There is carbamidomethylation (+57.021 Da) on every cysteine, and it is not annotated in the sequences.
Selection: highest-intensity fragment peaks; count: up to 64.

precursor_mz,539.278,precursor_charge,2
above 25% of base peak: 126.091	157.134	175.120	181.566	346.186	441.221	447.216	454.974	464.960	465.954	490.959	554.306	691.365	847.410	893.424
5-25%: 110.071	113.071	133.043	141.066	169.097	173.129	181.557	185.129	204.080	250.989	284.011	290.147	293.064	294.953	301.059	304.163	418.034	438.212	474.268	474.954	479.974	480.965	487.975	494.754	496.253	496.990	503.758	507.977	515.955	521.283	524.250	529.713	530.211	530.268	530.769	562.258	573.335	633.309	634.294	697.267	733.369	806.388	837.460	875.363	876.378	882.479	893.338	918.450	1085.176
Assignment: ALSDHIHER 0.99
Modified residues: none
Intensity explained: 38%
Bonds covered: 8 of 8
Observed mass: 1076.541 Da
Cleavage: one end was not made by the enzyme
Order taken from the database: none
Labelled peaks:
mz,ion
893.424,y7
175.120,y1
157.134,a2
441.221,y3
447.216,y7 2+
691.365,y5
554.306,y4
346.186,y5 2+
503.758,y8 2+
110.071,H immonium
806.388,y6
496.253,a5
185.129,b2
494.754,y8-H2O 2+
304.163,y2
438.212,y7-H2O 2+
524.250,b5
530.268,precursor-H2O 2+

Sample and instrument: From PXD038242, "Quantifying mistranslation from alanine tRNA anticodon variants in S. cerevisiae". Sampled organism(s): Saccharomyces cerevisiae. Experimental condition: material: cells; medium: medium lacking leucine and uracil. Peptides were produced with trypsin as the protease. Fragmentation: HCD; instrument: Orbitrap Eclipse.